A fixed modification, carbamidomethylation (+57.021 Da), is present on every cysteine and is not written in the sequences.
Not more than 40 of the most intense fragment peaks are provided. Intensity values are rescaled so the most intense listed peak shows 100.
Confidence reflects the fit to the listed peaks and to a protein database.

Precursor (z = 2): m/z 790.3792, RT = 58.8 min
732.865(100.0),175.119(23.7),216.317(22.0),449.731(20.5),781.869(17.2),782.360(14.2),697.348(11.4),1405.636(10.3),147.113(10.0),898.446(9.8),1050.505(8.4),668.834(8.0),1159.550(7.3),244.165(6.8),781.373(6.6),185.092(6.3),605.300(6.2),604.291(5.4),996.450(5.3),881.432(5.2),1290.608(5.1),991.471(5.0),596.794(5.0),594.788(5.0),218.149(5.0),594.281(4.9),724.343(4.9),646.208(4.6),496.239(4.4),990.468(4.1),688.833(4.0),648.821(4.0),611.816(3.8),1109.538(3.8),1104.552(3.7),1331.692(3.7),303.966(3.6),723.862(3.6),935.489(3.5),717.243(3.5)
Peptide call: DAPSPVDAAFRYDR
P(correct): 0.99
PTMs: none
Precursor mass error: +0.7 ppm
Intensity explained: 65%
Cleavages seen: 7 of 13
Taxon: Bos taurus
Assignments:
732.87: y13 2+
175.12: y1
449.73: y7 2+
781.87: precursor-NH3 2+
697.35: y12 2+
1405.64: b13
898.45: y7
781.37: precursor-H2O 2+
185.09: internal PS
605.30: y10 2+
996.45: y8-NH3
881.43: y7-NH3
1290.61: b12
596.79: y10-NH3 2+
496.24: internal PSPVD
688.83: y12-NH3 2+
648.82: y11 2+
1109.54: b11-H2O
723.86: y13-H2O 2+

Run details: The sample under study is from Bos taurus. Sample details: material: testes parenchyma. Digested with trypsin. Instrument: Q Exactive (fragmentation by HCD).